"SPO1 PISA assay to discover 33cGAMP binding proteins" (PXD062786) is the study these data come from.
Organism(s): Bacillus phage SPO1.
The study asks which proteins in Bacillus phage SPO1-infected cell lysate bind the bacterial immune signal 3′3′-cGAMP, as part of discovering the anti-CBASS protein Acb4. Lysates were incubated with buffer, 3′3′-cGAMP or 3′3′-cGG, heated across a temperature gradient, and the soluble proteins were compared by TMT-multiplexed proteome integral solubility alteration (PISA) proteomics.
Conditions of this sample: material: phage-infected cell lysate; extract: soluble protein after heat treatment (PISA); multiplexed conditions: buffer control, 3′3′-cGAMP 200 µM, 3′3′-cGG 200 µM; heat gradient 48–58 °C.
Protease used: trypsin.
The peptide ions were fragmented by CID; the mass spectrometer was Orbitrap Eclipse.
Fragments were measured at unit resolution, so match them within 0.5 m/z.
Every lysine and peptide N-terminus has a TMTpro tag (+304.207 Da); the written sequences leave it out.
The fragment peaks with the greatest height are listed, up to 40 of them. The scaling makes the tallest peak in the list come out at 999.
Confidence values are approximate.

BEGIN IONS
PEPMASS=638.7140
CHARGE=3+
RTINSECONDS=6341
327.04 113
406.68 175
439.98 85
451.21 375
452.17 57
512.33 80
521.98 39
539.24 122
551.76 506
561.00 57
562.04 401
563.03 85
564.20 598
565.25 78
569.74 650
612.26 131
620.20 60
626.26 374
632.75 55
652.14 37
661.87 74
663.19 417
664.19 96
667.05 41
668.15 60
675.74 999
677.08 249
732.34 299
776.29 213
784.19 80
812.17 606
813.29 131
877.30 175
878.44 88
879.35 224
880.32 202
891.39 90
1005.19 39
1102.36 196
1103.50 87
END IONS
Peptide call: GAEIHPNDIVIK, 99%
Modified residues: only the fixed ones
Chemical formula: C74[13C]14H146N18[15N]4O24
Calculated mass: 1913.1231 Da
Matched intensity: 82%
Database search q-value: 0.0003
Neutral mass: 1913.120 Da
What each peak is: 451.21 [y1] | 564.20 [y2] | 663.19 [y3] | 776.29 [y4] | 891.39 [y5] | 1102.36 [y7] | 551.76 [y7(2+)] | 620.20 [y8(2+)] | 677.08 [y9(2+)] | 562.04 [b3] | 812.17 [b5] | 406.68 [b5(2+)] | 569.74 [b8(2+)] | 626.26 [b9(2+)] | 675.74 [b10(2+)] | 784.19 [a5] | 512.33 [b7(2+) or y11-H2O(3+)] | 732.34 [b11(2+) or y10-H2O(2+)] | 632.75 [precursor-H2O(3+)] | 452.17 [y1 13C] | 563.03 [b3 13C] | 565.25 [y2 13C] | 664.19 [y3 13C] | 813.29 [b5 13C] | 1103.50 [y7 13C]